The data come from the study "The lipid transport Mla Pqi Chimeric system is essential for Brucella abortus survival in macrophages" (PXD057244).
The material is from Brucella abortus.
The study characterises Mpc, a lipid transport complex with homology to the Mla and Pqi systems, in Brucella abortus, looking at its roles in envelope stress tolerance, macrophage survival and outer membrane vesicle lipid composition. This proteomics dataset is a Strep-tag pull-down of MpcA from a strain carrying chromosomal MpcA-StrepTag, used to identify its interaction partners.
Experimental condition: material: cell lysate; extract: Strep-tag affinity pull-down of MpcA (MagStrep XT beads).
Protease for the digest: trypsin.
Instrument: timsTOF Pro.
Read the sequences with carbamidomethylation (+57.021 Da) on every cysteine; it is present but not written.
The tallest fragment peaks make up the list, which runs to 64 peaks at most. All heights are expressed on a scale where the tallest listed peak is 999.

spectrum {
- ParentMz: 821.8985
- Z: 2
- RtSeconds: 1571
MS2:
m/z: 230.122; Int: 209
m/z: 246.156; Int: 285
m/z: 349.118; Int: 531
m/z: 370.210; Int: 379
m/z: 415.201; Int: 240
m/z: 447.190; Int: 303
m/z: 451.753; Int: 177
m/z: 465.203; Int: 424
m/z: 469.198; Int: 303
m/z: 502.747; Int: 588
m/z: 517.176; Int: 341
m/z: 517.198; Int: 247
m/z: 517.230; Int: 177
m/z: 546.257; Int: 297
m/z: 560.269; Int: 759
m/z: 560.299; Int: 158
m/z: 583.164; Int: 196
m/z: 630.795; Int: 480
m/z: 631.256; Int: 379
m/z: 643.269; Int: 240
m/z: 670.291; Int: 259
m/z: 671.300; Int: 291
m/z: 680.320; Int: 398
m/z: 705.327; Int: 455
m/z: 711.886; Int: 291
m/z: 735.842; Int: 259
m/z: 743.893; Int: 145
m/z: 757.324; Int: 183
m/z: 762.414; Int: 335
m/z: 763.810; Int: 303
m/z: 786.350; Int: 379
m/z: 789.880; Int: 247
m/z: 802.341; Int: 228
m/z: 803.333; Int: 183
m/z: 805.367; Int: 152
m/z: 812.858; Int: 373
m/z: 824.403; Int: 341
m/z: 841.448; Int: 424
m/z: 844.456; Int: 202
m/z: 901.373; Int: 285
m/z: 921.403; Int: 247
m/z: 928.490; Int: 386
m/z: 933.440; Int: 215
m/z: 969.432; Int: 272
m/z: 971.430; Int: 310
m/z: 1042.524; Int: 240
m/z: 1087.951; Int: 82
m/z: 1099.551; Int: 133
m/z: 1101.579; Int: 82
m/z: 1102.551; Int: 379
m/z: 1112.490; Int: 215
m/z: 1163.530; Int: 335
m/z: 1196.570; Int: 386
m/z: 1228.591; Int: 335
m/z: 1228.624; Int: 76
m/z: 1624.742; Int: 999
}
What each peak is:
ion	m/z
y2 +AR	246.156
y5 +NAE	560.269
y8 +PAL	841.448
y9 +S	928.490
y10 +N	1042.524
y11 +G	1099.551
y12 +E	1228.591
b3 +VWE	415.201
b7	802.341
Peptide: VWEEGNSPALNAEAR
ID confidence: near certain
Monoisotopic mass: 1641.7747 Da; Share of listed intensity explained: 18%; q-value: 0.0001; Organism: Brucella abortus; Observed mass: 1641.782 Da